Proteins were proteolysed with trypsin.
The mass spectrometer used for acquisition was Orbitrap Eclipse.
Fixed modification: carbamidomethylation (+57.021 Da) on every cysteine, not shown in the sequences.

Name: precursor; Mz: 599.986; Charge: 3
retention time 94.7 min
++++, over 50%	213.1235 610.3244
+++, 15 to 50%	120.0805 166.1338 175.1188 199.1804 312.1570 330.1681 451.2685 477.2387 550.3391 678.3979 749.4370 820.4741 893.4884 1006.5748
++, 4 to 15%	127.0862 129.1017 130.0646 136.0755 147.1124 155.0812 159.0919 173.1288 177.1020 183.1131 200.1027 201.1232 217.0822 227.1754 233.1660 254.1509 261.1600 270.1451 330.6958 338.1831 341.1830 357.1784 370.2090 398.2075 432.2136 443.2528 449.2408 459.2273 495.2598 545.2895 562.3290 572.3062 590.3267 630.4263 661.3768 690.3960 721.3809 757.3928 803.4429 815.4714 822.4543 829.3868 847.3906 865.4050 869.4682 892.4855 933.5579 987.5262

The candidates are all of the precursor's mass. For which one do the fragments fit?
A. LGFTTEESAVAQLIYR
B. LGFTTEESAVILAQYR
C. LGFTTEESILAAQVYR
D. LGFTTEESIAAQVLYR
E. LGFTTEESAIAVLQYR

D fits best. Tally of matched b and y ions: 5 for A, 4 for B, 5 for C, 9 for D and 6 for E.

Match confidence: very high
Marked peaks:
mz,ion
175.1188,y1
338.1831,y2
451.2685,y3
550.3391,y4
678.3979,y5
749.4370,y6
820.4741,y7
933.5579,y8
865.4050,b8
661.3768,y5-NH3
803.4429,y7-NH3
847.3906,b8-H2O
370.2090,int. AAQV
120.0805,immonium F
136.0755,immonium Y
Looks chimeric with: ISELFPGVSGPP [z=2] - b2 201.1232, y2 213.1235, y3 270.1451, b3 330.1681, y4 357.1784, b4 443.2528, b5 590.3267, y7 610.3244, y8 757.3928, b10 987.5262